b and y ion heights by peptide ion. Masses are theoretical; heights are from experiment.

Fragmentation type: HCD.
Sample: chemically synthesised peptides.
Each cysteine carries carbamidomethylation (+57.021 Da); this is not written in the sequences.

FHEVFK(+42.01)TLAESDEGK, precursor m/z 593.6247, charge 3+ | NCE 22
204.1343 [3] y2+
285.1346 [3] b2+
333.1768 [3] y3+
368.1614 [6] y7++
415.7134 [24] b6++
424.7034 [12] y8++
448.2038 [3] y4+
466.2372 [34] b7++
475.2273 [5] y9++
513.2456 [5] b4+
522.7793 [17] b8++
535.2358 [17] y5+
558.2979 [15] b9++
560.2800 [4] y10++
622.8192 [4] b10++
660.3140 [7] b5+
664.2784 [43] y6+
735.3156 [100] y7+
830.4196 [14] b6+
848.3996 [26] y8+
931.4672 [26] b7+
949.4473 [24] y9+
1044.5513 [5] b8+
1115.5884 [2] b9+

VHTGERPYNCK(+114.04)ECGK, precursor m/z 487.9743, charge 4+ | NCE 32
147.1128 [11] y1+
204.1343 [26] y2+
237.1346 [100] b2+
338.1823 [10] b3+
340.6774 [5] b6++
352.1737 [3] b9+++
364.1649 [53] y3+
448.1917 [7] y6++
470.7354 [9] b8++
493.2075 [71] y4+
518.8978 [3] y11+++
524.2463 [3] b5+
527.7569 [15] b9++
537.9049 [3] y12+++
571.5875 [5] y13+++
607.7722 [24] b10++
617.2738 [15] y14+++
680.3475 [3] b6+
735.3454 [13] y5+
777.8430 [17] y11++
806.3538 [16] y12++
856.8776 [7] y13++
895.3760 [6] y6+
1054.5065 [3] b9+

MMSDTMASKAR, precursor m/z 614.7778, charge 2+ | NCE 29
175.1190 [7] y1+
263.0883 [28] b2+
350.1203 [4] b3+
382.7078 [7] y7++
440.2213 [4] y8++
461.2831 [11] y4+
465.1472 [3] b4+
483.7373 [29] y9++
532.3202 [18] y5+
549.2575 [28] y10++
566.1949 [3] b5+
663.3607 [16] y6+
764.4083 [24] y7+
879.4353 [17] y8+
966.4673 [100] y9+
1097.5078 [14] y10+

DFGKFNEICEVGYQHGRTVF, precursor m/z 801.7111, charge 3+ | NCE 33
166.0863 [19] y1+
263.1026 [30] b2+
265.1547 [3] y2+
298.1474 [2] b5++
320.1241 [7] b3+
358.6956 [30] y6++
419.6901 [8] b7++
422.7249 [3] y7++
448.2191 [11] b4+
504.2565 [17] y8++
522.3035 [9] y4+
532.7672 [21] y9++
556.2475 [4] b9++
579.3250 [81] y5+
582.3015 [15] y10++
595.2875 [23] b5+
620.7688 [4] b10++
709.3304 [12] b6+
716.3839 [92] y6+
726.8381 [16] y12++
783.3801 [14] y13++
838.3730 [34] b7+
844.4424 [41] y7+
847.9014 [4] y14++
904.9229 [14] y15++
951.4570 [17] b8+
978.4571 [20] y16++
1007.5057 [19] y8+
1042.5045 [4] y17++
1064.5272 [100] y9+
1071.0153 [4] y18++
1111.4877 [4] b9+
1163.5956 [25] y10+
1240.5303 [7] b10+
1292.6382 [10] y11+
1452.6688 [10] y12+

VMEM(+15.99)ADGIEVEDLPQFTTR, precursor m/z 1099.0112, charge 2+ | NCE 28
175.1190 [5] y1+
231.1162 [6] b2+
276.1666 [7] y2+
360.1588 [7] b3+
377.2143 [16] y3+
507.1942 [10] b4+
524.2827 [10] y4+
578.2313 [9] b5+
652.3413 [4] y5+
693.2582 [13] b6+
749.3940 [100] y6+
750.2797 [5] b7+
862.4781 [27] y7+
919.4355 [1] y16++
977.5051 [19] y8+
983.9568 [2] y17++
992.4064 [12] b9+
1091.4747 [9] b10+
1106.5476 [41] y9+
1205.6161 [26] y10+
1220.5173 [3] b11+
1334.6587 [52] y11+
1447.7427 [4] y12+
1504.7642 [14] y13+
1619.7911 [7] y14+
1690.8282 [3] y15+

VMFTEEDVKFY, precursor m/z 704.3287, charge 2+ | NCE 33
182.0812 [19] y1+
231.1162 [100] b2+
329.1496 [37] y2+
378.1846 [11] b3+
457.2445 [72] y3+
479.2323 [7] b4+
556.3130 [19] y4+
608.2748 [2] b5+
671.3399 [12] y5+
737.3174 [3] b6+
800.3825 [18] y6+
852.3444 [15] b7+
929.4251 [22] y7+
951.4128 [2] b8+
1030.4728 [33] y8+
1177.5411 [28] y9+
1226.5762 [3] b10+
1308.5817 [5] y10+

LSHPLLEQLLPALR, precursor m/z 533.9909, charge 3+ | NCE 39
175.1190 [15] y1+
228.6501 [13] y4++
288.2030 [3] y2+
338.1823 [12] b3+
359.2401 [8] y3+
395.7265 [3] b7++
435.2350 [3] b4+
456.2929 [100] y4+
459.7558 [3] b8++
548.3191 [11] b5+
569.3770 [19] y5+
661.4032 [12] b6+
682.4610 [11] y6+
790.4457 [13] b7+
810.5196 [3] y7+
918.5043 [18] b8+
1031.5884 [4] b9+

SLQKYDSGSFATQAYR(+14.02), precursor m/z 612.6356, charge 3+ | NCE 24
189.1346 [8] y1+
201.1234 [13] b2+
276.1505 [4] y4++
326.6743 [22] y5++
329.1819 [2] b3+
352.1979 [21] y2+
362.1928 [8] y6++
423.2350 [40] y3+
435.7271 [11] y7++
483.7300 [13] b9++
551.2936 [57] y4+
557.2642 [11] b10++
592.7828 [34] b11++
643.3066 [14] b12++
652.3413 [100] y5+
707.3359 [2] b13++
723.3784 [56] y6+
735.3672 [6] b6+
742.8544 [6] b14++
754.3624 [5] y13++
818.3917 [13] y14++
822.3992 [3] b7+
870.4468 [12] y7+
879.4207 [9] b8+
957.4789 [2] y8+
966.4527 [40] b9+
1113.5211 [17] b10+
1184.5582 [10] b11+